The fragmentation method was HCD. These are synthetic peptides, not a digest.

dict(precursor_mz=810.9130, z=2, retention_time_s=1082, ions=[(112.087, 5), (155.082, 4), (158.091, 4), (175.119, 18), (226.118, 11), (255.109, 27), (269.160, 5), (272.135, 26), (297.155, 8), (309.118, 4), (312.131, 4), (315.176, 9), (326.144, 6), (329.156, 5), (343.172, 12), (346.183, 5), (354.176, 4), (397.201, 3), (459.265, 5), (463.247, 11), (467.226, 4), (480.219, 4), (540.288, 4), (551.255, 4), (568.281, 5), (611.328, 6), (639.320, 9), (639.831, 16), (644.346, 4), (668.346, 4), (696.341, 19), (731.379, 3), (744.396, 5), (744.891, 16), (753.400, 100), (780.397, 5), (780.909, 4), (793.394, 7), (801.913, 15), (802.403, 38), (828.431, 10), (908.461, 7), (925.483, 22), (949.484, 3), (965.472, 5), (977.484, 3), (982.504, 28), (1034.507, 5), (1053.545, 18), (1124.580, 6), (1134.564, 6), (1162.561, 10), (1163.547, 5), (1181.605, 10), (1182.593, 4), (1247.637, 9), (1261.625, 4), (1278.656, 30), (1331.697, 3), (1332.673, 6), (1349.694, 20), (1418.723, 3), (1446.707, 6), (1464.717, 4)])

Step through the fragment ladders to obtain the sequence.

The neutral mass calculated from the precursor m/z 810.9130 and charge 2+ is 1619.811 Da.

Series: y; read from: C-terminus; start: water plus a proton (19.018):
y1 175.119: +156.101 = R
y3 346.183: +171.064 = perhaps G + N (order unknown)
y4 459.265: +113.082 = L/I
y6 644.346: +185.081 = perhaps A + N, or G + Q (order unknown)
y7 731.379: +87.033 = S
y8 828.431: +97.052 = P
y9 925.483: +97.052 = P
y10 982.504: +57.021 = G
y11 1053.545: +71.041 = A
y12 1124.580: +71.035 = A
y13 1181.605: +57.025 = G
y14 1278.656: +97.051 = P
y15 1349.694: +71.038 = A
Subtracting the last y ion from MH+: 271.12 = perhaps D + R (order unknown)

b series, read from the N-terminus, starting from a proton (1.007):
b2 272.135: +271.128 = perhaps D + R (order unknown)
b3 343.172: +71.037 = A
b(n) 568.281: +225.109 = perhaps P + Q (order unknown)
b(n) 639.320: +71.039 = A
b(n) 696.341: +57.021 = G
b(n) 793.394: +97.053 = P
b(n) 977.484: +184.090 = perhaps P + S (order unknown)
b(n) 1034.507: +57.023 = G
b(n) 1162.561: +128.054 = Q
b(n) 1332.673: +170.112 = perhaps A + V, or G + L/I (order unknown)
b(n) 1446.707: +114.034 = N
Delta (MH+ - H2O - last b): 156.10 = R

Across the two ladders, b 1332.673 to the complement of y 346.183: 57.03 = G

What the steps support is [271.128]APGAAGPPSGQLGNR; they leave the rest open. L = Leu or Ile.

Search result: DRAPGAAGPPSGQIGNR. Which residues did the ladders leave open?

- DR: calculated 271.128, observed 271.128
Calculated mass 1619.813 Da; observed 1619.811 Da.

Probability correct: 99%
Peak labels:
| m/z | ion |
|---|---|
| 112.087 | Imm-R-NH3 |
| 155.082 | int. PG |
| 158.091 | y1-NH3 |
| 175.119 | y1 |
| 226.118 | int. APG |
| 255.109 | b2-NH3 |
| 272.135 | b2 |
| 297.155 | int. APGA |
| 315.176 | a3 |
| 326.144 | b3-NH3 |
| 329.156 | y3-NH3 |
| 343.172 | b3 |
| 346.183 | y3 |
| 354.176 | int. PGAAG |
| 397.201 | b9 2+ |
| 459.265 | y4 |
| 463.247 | y9 2+ |
| 467.226 | int. PPSGQ |
| 480.219 | b5-NH3 |
| 540.288 | a6 |
| 551.255 | b6-NH3 |
| 568.281 | b6 |
| 611.328 | a7 |
| 639.320 | b7 |
| 639.831 | y14 2+ |
| 644.346 | y6 |
| 668.346 | a8 |
| 696.341 | b8 |
| 731.379 | y7 |
| 744.396 | y16-H2O 2+ |
| 744.891 | y16-NH3 2+ |
| 753.400 | y16 2+ |
| 793.394 | b9 |
| 801.913 | prec-H2O 2+ |
| 802.403 | prec-NH3 2+ |
| 828.431 | y8 |
| 908.461 | y9-NH3 |
| 925.483 | y9 |
| 949.484 | a11 |
| 965.472 | y10-NH3 |
| 977.484 | b11 |
| 982.504 | y10 |
| 1034.507 | b12 |
| 1053.545 | y11 |
| 1124.580 | y12 |
| 1134.564 | a13 |
| 1162.561 | b13 |
| 1181.605 | y13 |
| 1261.625 | y14-NH3 |
| 1278.656 | y14 |
| 1332.673 | b15 |
| 1349.694 | y15 |
| 1446.707 | b16 |